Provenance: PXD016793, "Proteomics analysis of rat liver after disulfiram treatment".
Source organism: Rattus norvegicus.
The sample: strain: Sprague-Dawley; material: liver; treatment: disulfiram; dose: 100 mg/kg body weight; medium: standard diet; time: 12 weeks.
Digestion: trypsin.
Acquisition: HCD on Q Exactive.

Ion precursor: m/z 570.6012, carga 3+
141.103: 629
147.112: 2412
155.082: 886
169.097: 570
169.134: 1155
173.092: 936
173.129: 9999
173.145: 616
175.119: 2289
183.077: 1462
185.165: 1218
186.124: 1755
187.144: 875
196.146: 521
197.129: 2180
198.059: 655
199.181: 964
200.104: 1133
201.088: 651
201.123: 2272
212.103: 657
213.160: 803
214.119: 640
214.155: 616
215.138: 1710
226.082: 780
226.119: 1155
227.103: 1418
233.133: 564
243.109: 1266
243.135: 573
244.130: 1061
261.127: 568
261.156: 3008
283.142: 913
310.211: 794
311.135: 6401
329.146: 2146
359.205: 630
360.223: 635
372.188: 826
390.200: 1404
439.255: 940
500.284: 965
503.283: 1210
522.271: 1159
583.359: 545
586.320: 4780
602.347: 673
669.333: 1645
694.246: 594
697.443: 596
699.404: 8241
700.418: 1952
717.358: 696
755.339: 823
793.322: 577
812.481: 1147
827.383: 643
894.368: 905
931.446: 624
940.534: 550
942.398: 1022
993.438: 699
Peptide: SIMM(+15.99)DGKDVMPEVNK - 60% / SIM(+15.99)MDGKDVMPEVNK - 40%
Source protein: Glucose-6-phosphate isomerase (Gpi, Q6P6V0); Protein positions: 110-124; Species: Rattus norvegicus; Measured neutral mass: 1708.782 Da
Annotation (top candidate):
m/z 147.112: y1+
m/z 173.129: a2+
m/z 201.123: b2+
m/z 244.130: y2-NH3+
m/z 261.156: y2+
m/z 360.223: y3+
m/z 586.320: y5+
m/z 717.358: y6+
m/z 755.339: y13++
m/z 894.368: b8+
m/z 931.446: y8+
m/z 993.438: b9+